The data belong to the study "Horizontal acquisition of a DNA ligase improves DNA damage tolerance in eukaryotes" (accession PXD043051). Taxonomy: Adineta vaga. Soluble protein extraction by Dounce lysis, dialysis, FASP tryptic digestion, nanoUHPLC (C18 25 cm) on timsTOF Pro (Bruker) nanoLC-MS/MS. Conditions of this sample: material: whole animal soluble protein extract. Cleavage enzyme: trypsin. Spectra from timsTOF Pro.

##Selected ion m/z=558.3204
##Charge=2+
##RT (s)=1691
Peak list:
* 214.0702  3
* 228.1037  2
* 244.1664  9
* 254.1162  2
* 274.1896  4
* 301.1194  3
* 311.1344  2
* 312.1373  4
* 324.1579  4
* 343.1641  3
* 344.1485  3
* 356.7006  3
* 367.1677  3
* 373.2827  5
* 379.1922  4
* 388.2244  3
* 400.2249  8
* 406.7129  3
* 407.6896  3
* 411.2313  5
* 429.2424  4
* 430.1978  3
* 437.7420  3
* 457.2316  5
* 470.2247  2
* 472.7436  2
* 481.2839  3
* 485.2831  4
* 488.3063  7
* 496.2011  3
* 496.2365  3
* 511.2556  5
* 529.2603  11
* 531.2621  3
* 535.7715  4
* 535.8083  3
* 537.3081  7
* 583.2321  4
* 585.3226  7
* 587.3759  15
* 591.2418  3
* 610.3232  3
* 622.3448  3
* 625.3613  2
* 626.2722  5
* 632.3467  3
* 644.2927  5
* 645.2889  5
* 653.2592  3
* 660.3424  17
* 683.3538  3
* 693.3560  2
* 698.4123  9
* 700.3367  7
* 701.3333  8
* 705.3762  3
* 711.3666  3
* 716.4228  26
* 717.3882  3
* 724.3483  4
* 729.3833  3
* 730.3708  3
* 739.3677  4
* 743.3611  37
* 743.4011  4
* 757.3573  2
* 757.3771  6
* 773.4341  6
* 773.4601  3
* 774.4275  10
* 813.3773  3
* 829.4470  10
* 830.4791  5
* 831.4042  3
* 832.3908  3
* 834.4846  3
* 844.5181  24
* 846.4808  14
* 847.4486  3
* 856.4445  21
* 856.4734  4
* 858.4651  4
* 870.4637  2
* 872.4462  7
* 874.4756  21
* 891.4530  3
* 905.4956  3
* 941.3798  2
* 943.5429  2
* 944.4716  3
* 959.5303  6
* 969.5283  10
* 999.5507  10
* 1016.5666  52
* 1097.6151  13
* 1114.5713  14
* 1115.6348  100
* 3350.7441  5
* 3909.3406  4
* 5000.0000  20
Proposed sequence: VGDKEVDILK
Match confidence: 99%
Formula: C49H86N12O17; Precursor mass error: +2.6 ppm; Backbone bonds with an ion: 8 of 9; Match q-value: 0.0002
Matched peaks:
- p, 1115.6348
- y(9), 1016.5666
- b(7), 743.3611
- y(6), 716.4228
- y(7), 844.5181
- b(8), 856.4445
- y(5), 587.3759
- b(5), 529.2603
- b(9), 969.5283
- y(6)-H2O, 698.4123
- b(4), 400.2249
- y(4), 488.3063
- EVDI internal, 457.2316
- b(5)-H2O, 511.2556
- y(3), 373.2827
- b(6)-H2O, 610.3232
- EVD internal, 344.1485
- GDKE internal, 430.1978
- b(3)-H2O, 254.1162